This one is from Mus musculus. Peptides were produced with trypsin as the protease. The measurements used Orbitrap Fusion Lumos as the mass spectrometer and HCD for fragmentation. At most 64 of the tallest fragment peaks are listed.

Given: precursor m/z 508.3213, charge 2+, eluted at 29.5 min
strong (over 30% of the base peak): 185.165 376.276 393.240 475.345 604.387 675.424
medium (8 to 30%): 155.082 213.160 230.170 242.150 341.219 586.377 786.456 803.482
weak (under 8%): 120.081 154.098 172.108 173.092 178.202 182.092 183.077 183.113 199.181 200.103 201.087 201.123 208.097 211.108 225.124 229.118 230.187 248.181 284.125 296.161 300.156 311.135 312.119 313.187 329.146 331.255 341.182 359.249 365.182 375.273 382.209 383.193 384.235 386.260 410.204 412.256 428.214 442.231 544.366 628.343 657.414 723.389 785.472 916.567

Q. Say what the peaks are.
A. 172.11 internal-QA-CO | 173.09 internal-AE-CO | 183.08 internal-AE-H2O | 185.17 a2+ | 200.10 internal-QA | 201.09 internal-AE | 201.12 internal-EV-CO | 211.11 internal-EV-H2O | 213.16 b2+ | 229.12 internal-EV | 230.17 whole tag | 242.15 internal-LQ | 300.16 internal-AEV | 311.14 internal-QAE-H2O | 313.19 internal-LQA | 329.15 internal-QAE | 341.22 b3+ | 359.25 y1-NH3+ | 376.28 y1+ | 393.24 y5-H2O++ | 412.26 b4+ | 428.21 internal-QAEV | 442.23 internal-LQAE | 475.35 y2+ | 586.38 y3-H2O+ | 604.39 y3+ | 657.41 y4-H2O+ | 675.42 y4+ | 785.47 y5-H2O+ | 786.46 y5-NH3+ | 803.48 y5+ | 916.57 y6+

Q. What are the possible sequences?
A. {"VLQAEVK(tmt)": "secure, 99%"}

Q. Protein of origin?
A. Acetyl-CoA carboxylase 2 (Acacb, E9Q4Z2), residues 1617 to 1623.

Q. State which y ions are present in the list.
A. y1, y2, y3, y4, y5 and y6.